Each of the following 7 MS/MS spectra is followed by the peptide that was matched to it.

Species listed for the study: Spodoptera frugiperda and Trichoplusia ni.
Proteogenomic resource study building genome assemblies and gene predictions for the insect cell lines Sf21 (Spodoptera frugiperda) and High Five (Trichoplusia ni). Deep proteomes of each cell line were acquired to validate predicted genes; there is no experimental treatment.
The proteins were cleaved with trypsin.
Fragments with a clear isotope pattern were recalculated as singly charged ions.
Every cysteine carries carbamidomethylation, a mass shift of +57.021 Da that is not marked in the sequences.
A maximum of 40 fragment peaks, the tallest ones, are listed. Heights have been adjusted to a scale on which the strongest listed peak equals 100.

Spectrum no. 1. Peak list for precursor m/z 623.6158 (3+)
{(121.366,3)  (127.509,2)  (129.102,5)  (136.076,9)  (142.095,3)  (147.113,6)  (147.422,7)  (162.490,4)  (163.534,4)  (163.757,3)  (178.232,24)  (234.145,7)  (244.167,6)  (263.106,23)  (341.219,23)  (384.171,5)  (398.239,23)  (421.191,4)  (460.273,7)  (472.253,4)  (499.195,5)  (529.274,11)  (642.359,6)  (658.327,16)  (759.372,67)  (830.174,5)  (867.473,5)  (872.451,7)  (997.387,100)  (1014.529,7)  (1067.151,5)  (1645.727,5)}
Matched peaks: 997.387 b9 | 759.372 y7 | 341.219 y3 | 398.239 y4 | 658.327 y6 | 529.274 y5 | 136.076 immonium Y | 872.451 y8 | 244.167 y2 | 147.113 y1 | 499.195 b9^2 | 129.102 y1-H2O
Best match: YGDRDTSSDITEMGPPK (confidence 99%)
Molecular formula: C77H121N21O31S; Order not shown by the fragments: Y1-D9

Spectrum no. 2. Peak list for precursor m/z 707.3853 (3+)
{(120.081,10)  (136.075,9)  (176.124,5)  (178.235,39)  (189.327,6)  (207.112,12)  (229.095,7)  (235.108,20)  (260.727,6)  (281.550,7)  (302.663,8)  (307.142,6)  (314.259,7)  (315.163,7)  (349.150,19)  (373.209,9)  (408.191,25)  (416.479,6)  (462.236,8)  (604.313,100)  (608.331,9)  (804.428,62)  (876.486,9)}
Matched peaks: 604.313 y5 | 804.428 y7 | 408.191 y3 | 235.108 b2 | 349.150 b3 | 207.112 a2 | 876.486 b8 | 136.075 immonium Y | 462.236 b4 | 302.663 y5^2 | 229.095 internal-NN | 307.142 y2
Best match: AYNILSTLVNNISIPVTCK (confidence 90%)
Molecular formula: C94H158N24O29S; Order not shown by the fragments: A1-Y2, L5-L8, V9-I12, S13-I14, P15-V16, C18-K19

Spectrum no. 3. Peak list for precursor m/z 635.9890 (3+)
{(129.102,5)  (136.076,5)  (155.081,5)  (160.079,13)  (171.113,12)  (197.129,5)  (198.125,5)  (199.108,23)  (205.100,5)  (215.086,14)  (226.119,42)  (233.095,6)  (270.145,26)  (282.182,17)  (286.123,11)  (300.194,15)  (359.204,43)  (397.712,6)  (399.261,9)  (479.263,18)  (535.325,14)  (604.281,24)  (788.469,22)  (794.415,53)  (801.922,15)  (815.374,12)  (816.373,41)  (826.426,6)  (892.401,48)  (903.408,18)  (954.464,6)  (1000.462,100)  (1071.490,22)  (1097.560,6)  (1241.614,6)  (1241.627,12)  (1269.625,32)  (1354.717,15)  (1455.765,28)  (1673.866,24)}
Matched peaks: 359.204 y3 | 1455.765 y13 | 1673.866 y15 | 801.922 y14^2 | 1354.717 y12 | 215.086 b2-H2O | 1241.627 y11 | 286.123 b3-H2O | 233.095 b2 | 954.464 y8 | 826.426 y7 | 205.100 a2
Best match: MTAFTLSSLQSHKDPSR (confidence 99%)
Molecular formula: C81H132N24O27S; Order not shown by the fragments: M1-T2, S7-L9, S11-D14, P15-R17

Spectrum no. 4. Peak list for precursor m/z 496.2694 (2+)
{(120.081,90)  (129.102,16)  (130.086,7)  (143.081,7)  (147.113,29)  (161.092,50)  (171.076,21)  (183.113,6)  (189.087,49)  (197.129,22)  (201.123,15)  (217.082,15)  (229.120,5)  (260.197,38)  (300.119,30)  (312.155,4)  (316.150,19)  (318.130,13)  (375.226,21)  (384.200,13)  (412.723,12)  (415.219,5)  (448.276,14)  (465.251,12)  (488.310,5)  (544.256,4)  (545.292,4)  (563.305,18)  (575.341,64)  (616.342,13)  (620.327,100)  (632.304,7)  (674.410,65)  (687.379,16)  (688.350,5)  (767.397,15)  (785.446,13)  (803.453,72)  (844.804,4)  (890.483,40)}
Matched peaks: 803.453 y7 | 674.410 y6 | 575.341 y5 | 161.092 a2 | 189.087 b2 | 890.483 y8 | 260.197 y2 | 300.119 b3-H2O | 147.113 y1 | 375.226 y3 | 171.076 b2-H2O | 316.150 internal-SEV | 129.102 y1-H2O | 201.123 internal-SL | 217.082 internal-SE | 785.446 y7-H2O | 318.130 b3 | 130.086 y1-NH3 | 183.113 internal-SL-H2O | 229.120 internal-EV | 415.219 internal-VSLD | 488.310 y4
Best match: TSEVSLDLK (confidence 99%)
Molecular formula: C42H74N10O17; Order not shown by the fragments: none

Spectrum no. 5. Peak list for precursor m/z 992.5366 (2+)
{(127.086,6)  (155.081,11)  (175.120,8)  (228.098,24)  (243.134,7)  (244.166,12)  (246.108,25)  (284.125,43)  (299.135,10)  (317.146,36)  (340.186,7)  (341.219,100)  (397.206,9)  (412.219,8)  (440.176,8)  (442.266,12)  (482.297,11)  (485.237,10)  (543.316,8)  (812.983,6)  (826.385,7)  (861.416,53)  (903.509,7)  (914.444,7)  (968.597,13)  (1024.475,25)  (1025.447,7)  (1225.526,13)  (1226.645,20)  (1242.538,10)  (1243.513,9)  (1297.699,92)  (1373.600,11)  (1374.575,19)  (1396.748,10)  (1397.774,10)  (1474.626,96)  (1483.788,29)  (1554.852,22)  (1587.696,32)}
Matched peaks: 341.219 y3 | 1297.699 y12 | 317.146 b4 | 1483.788 y14 | 246.108 b3 | 228.098 b3-H2O | 1554.852 y15 | 1226.645 y11 | 968.597 y9 | 442.266 y4 | 244.166 y2 | 1396.748 y13 | 299.135 b4-H2O | 397.206 internal-TTPP | 543.316 y5 | 412.219 b5-H2O
Best match: SSAALASVAEEAQLLTTPPK (confidence 99%)
Molecular formula: C86H146N22O31; Order not shown by the fragments: S1-A3, A12-L15, P19-K20

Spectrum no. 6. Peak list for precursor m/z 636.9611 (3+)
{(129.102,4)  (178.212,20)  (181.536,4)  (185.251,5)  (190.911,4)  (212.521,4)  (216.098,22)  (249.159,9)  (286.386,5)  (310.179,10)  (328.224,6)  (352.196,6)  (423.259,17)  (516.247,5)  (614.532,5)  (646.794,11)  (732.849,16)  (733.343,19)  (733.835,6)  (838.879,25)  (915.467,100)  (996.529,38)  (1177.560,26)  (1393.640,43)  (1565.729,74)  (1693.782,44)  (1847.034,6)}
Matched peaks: 915.467 y8 | 1565.729 y14 | 1693.782 y15 | 1393.640 y12 | 1177.560 y10 | 838.879 y15-NH3^2 | 216.098 b2 | 732.849 y13^2 | 646.794 y11^2 | 352.196 y6^2 | 516.247 b5
Best match: SQQTATDFDPDRPSTSR (confidence 99%)
Molecular formula: C77H121N25O32; Order not shown by the fragments: S1-Q2, F8-D9, P10-D11, R12-R17

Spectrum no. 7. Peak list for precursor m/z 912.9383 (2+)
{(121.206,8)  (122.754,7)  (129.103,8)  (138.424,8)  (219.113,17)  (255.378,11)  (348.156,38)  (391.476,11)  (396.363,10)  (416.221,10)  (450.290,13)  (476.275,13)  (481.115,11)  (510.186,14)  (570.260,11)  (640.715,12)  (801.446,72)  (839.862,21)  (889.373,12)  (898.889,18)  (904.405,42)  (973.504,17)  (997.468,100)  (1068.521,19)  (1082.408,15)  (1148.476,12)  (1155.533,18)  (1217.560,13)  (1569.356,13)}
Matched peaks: 801.446 y7 | 348.156 b3 | 973.504 y9 | 219.113 b2 | 476.275 y4 | 1217.560 y11 | 129.103 y1-H2O
Best match: FAEFLEDGDPDLSNKK (confidence 90%)
Molecular formula: C81H121N19O29; Order not shown by the fragments: F1-A2, F4-L5, E6-D7, G8-D9, P10-L12, S13-K16